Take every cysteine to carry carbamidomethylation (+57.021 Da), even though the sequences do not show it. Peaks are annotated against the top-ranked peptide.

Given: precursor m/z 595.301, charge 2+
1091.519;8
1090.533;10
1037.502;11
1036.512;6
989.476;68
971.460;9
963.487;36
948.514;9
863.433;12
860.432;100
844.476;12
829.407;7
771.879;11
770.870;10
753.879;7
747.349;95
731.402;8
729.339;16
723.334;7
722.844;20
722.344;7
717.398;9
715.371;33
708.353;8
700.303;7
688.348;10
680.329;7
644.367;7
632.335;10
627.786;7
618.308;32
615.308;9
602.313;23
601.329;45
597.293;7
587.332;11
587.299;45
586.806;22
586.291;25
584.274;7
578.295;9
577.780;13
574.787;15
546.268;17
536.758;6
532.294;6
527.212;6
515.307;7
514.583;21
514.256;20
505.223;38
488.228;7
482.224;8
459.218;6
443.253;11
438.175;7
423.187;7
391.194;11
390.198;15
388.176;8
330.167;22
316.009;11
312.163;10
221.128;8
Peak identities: 330.167: b3; 390.198: y3; 443.253: b4; 505.223: y4; 536.758: y9-H2O²⁺; 586.291: parent-H2O²⁺; 618.308: y5; 729.339: y6-H2O; 747.349: y6; 860.432: y7; 971.460: y8-H2O; 989.476: y8; 1090.533: y9
Call: VTEIEIDNEK - 99%
Modified residues: none
Calculated mass: 1188.5874 Da
Matched intensity: 41%
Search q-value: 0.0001
Measured neutral mass: 1188.587 Da
Order taken from the database: N8-K10

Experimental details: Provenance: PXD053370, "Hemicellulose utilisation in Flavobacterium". Biological source: Flavobacterium sp. F52. Conditions of this sample: material: whole cells; medium: minimal A medium with glucose. Digestion of the proteins employed trypsin. Recorded on Orbitrap Fusion.